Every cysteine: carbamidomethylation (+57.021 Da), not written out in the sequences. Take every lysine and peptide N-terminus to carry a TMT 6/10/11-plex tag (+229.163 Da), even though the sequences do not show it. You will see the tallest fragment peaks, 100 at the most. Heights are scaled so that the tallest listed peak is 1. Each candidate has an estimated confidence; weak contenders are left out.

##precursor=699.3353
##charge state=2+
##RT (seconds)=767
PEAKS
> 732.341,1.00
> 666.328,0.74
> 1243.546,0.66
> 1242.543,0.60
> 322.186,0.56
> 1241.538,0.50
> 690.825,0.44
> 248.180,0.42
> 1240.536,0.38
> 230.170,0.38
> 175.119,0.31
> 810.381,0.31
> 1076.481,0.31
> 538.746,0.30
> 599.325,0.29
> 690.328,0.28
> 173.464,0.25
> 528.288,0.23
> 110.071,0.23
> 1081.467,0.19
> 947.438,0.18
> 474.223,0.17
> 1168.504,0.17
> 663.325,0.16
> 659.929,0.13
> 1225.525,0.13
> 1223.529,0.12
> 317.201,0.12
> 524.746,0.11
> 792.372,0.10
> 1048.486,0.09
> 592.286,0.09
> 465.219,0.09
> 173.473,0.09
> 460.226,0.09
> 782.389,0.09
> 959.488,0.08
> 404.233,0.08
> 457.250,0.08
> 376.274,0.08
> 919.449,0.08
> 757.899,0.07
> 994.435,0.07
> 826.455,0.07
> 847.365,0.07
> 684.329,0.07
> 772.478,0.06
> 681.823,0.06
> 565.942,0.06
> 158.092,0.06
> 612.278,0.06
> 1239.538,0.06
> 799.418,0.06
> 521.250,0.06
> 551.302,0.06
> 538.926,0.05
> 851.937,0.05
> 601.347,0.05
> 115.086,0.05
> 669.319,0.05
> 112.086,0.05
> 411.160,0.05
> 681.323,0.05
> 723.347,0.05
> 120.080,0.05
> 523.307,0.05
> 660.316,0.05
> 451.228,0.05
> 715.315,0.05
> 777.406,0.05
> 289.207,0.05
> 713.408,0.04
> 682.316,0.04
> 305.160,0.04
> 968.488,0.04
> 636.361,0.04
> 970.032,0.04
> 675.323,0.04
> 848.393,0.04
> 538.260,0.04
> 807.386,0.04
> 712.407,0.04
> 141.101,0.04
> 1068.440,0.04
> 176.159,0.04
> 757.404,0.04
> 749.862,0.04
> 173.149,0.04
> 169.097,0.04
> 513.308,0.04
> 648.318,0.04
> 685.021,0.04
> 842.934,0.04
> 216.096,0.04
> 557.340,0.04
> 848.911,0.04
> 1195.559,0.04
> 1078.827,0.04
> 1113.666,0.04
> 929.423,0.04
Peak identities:
* 175.119 = y1 +R
* 322.186 = y2 +F
* 451.228 = y3 +E
* 675.323 = y5 +SH
* 732.341 = y6 +G
* 847.365 = y7 +D
* 994.435 = y8 +F
* 1081.467 = y9 +S
* 317.201 = b1 +S
* 404.233 = b2 +S
* 551.302 = b3 +F
* 666.328 = b4 +D
* 723.347 = b5 +G
* 810.381 = b6 +S
* 947.438 = b7 +H
* 474.223 = b7++
* 1076.481 = b8 +E
* 538.746 = b8++
* 612.278 = b9++ +F
* 158.092 = y1-NH3
* 305.160 = y2-NH3
* 715.315 = y6-NH3
* 648.318 = b4-H2O
* 792.372 = b6-H2O
* 929.423 = b7-H2O
* 465.219 = b7-H2O++
* 289.207 = a1
* 523.307 = a3
* 782.389 = a6
* 919.449 = a7
* 1048.486 = a8
* 690.328 = p-H2O++
* 690.825 = p-NH3++
* 411.160 = int GSHE
* 110.071 = immonium H
* 112.086 = immonium R-NH3
* 120.080 = immonium F
* 230.170 = cleaved tag
Interpretation: SSFDGSHEFR
Chance of being right: 99%
Modified residues: only the fixed ones; Calculated mass: 1396.6574 Da; Precursor error: -1.0 ppm; Explained intensity: 51%; Bond coverage: 9 of 9; Observed mass: 1396.656 Da; Order not shown by the fragments: none

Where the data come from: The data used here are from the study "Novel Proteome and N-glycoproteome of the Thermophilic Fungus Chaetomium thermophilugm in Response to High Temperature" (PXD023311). The sample analysed here came from Thermochaetoides thermophila. Recorded for this sample: strain: CGMCC 3.17990; material: mycelium; medium: CCM medium; time: 3 days growth; temperature: 30, 50 and 55 °C mixed in one TMT set; fraction: 9. Peptides were generated by digestion with trypsin. Mass spectrometer Q Exactive Plus, fragmentation HCD.